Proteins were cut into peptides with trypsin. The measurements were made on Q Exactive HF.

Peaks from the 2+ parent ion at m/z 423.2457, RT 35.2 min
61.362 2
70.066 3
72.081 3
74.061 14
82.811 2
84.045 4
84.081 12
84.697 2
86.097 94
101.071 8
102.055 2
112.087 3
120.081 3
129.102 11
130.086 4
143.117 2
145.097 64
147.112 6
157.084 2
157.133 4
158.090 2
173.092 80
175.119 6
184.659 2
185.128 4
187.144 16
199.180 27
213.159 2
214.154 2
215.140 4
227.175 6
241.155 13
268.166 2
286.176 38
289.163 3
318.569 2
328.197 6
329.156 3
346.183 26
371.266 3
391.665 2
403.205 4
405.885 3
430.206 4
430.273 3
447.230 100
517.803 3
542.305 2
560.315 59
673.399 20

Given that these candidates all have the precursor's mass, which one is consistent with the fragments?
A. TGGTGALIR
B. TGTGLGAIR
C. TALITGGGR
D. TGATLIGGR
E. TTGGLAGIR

The answer is C. Matched b and y ions by option: 1 for A, 1 for B, 8 for C, 2 for D and 1 for E.

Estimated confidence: very strong
Labelled peaks:
a1 74.061
L/I immonium 86.097
R-NH3 immonium 112.087
a2 145.097
int AL-CO 157.133
y1-NH3 158.090
b2 173.092
y1 175.119
int AL 185.128
int IT-CO 187.144
int LI-CO 199.180
int IT 215.140
int LI 227.175
b3-H2O 268.166
b3 286.176
y3 289.163
y7-H2O²⁺ 328.197
y4-NH3 329.156
y4 346.183
y5-NH3 430.206
y5 447.230
y6-H2O 542.305
y6 560.315
y7 673.399